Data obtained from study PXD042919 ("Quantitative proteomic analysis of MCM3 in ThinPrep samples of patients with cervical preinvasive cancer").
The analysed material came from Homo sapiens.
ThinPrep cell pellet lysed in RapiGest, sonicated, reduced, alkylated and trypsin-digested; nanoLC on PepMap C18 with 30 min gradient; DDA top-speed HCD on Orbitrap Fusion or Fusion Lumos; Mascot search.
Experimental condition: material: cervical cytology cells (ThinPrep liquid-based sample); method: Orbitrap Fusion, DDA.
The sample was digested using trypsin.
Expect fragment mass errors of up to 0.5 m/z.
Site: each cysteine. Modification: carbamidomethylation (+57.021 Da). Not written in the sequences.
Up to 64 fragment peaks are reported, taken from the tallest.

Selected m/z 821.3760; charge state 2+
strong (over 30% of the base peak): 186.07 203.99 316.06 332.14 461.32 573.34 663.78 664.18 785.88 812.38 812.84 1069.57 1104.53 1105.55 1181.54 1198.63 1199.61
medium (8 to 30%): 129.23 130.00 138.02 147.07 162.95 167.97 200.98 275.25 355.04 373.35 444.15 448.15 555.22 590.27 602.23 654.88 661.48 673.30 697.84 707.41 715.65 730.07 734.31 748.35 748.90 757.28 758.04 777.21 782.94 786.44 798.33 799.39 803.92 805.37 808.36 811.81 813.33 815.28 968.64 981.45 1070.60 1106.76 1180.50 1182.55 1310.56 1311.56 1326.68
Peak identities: nothing assigned
Likeliest peptide: unknown